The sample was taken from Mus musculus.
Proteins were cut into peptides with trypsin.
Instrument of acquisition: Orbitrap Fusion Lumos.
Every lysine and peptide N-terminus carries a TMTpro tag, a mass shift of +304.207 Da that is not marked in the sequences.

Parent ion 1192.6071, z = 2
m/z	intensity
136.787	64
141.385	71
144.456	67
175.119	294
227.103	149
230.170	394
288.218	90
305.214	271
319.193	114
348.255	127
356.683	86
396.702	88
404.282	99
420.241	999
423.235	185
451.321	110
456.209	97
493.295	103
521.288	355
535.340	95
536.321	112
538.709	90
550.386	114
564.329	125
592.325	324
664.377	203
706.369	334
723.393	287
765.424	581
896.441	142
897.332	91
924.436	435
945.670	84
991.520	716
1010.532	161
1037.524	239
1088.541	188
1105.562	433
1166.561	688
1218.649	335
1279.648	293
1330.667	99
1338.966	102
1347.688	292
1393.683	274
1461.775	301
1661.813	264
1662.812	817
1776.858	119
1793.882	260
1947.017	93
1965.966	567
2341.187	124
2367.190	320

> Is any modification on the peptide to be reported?
Yes, the peptide has dioxidation on W5.

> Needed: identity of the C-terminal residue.
Residue: arginine (R).

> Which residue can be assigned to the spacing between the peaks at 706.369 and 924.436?
The spacing comes out at 218.067. That corresponds to tryptophan (W) with dioxidation, residue mass 218.069.

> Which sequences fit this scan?
1) DTANW(diox)LEINPETGAIFTR 0.90

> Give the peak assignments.
b1+	420.241
y9+	991.520
b7+	1166.561
y7+	765.424
b5+	924.436
y10+	1105.562
b2+	521.288
y11+	1218.649
b4+	706.369
b3+	592.325
y1+	175.119
b8+	1279.648
y12+	1347.688
b9+	1393.683
cleaved tag	305.214
y14-NH3+	1661.813
b6+	1037.524
y6+	664.377
y10-NH3+	1088.541
y3+	423.235
PE internal	227.103
a5+	896.441
a3+	564.329
y4+	536.321
a2+	493.295
y12-NH3+	1330.667
PETGA internal	456.209

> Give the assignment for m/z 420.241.
m/z 420.241 is labelled b1+, which refers to the first residue (D), charge 1+.

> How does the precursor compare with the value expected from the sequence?
Taking 1192.6063 as the calculated m/z, the error equals +0.7 ppm.

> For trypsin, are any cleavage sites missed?
Zero missed sites.

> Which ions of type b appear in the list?
b1, b2, b3, b4, b5, b6, b7, b8 and b9.